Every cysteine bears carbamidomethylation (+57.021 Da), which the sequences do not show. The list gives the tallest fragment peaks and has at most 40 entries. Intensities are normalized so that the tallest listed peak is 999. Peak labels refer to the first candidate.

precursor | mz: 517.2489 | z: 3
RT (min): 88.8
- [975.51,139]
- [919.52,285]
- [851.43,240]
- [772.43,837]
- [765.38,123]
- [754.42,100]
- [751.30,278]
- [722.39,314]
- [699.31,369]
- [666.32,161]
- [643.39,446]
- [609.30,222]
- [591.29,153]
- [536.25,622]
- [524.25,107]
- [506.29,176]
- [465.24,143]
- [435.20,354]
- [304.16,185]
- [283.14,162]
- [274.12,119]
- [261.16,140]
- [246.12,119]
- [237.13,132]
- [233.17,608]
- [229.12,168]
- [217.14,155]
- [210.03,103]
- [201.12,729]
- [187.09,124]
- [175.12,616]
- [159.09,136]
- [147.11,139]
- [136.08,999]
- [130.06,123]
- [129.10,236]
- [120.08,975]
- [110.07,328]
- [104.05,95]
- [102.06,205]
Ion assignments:
* 175.12 = y1+ +R
* 304.16 = y2+ +E
* 435.20 = y3+ +M
* 536.25 = y4+ +T
* 699.31 = y5+ +Y
* 229.12 = b2+ +DI
* 465.24 = b4+ +VH
* 609.30 = b6+ +SG
* 722.39 = b7+ +L
* 851.43 = b8+ +E
* 591.29 = b6-H2O+
* 201.12 = a2+
* 237.13 = int(VH)
* 102.06 = imm E
* 104.05 = imm M
* 110.07 = imm H
* 136.08 = imm Y
Top hit: DIVHSGLEYTMER, 99%
Mods: none
Calculated mass: 1548.7242 Da
Bonds covered: 9 of 12
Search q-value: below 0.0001
Precursor neutral mass: 1548.725 Da

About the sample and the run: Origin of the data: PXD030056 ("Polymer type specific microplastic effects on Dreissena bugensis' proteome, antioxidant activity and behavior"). The sample under study is from Dreissena rostriformis bugensis. The sample: material: digestive gland. Cleavage enzyme: trypsin. The mass spectrometer was Q Exactive HF-X.